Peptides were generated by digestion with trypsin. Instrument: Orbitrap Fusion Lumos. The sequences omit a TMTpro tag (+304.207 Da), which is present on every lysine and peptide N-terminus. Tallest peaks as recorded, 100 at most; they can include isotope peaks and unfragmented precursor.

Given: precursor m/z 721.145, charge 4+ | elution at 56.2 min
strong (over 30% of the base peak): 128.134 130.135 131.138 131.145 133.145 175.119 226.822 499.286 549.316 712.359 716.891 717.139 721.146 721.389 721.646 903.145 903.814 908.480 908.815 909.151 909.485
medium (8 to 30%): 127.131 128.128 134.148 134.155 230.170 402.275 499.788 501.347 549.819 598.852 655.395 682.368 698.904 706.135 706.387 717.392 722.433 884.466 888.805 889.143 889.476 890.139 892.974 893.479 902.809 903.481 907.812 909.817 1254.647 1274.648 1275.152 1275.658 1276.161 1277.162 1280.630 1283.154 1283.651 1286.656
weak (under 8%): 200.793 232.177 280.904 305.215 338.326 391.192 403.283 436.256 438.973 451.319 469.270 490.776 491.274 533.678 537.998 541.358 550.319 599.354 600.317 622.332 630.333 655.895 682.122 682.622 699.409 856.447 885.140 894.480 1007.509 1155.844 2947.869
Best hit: MKNDVISPEFDENGRPLRR (0.99)
Modifications: only the fixed ones; Elemental formula: C112[13C]14H207N33[15N]4O37S; Calculated monoisotopic mass: 2880.5525 Da; Explained intensity: 45%; Bonds covered: 9 of 18; Order taken from the database: K2-D4, P8-E9, F10-D11, E12-R15, P16-R18
Assigned peaks: 175.119 [y1], 541.358 [y4], 499.286 [y8^2], 630.333 [y10^2], 892.974 [y15^2], 436.256 [b1], 549.316 [b4^2], 598.852 [b5^2], 655.395 [b6^2], 698.904 [b7^2], 490.776 [y8-17^2], 884.466 [y15-17^2], 716.891 [p-17^4], 721.146 [p^4], 305.215 [intact tag], 127.131 [reporter ion], 128.128 [reporter ion], 128.134 [reporter ion], 130.135 [reporter ion], 131.138 [reporter ion], 131.145 [reporter ion], 133.145 [reporter ion], 134.148 [reporter ion], 134.155 [reporter ion], 491.274 [y8-17^2 isotope], 499.788 [y8^2 isotope], 549.819 [b4^2 isotope], 550.319 [b4^2 2nd isotope], 599.354 [b5^2 isotope], 655.895 [b6^2 isotope], 699.409 [b7^2 isotope], 717.139 [p-17^4 isotope], 717.392 [p-17^4 2nd isotope], 893.479 [y15^2 isotope]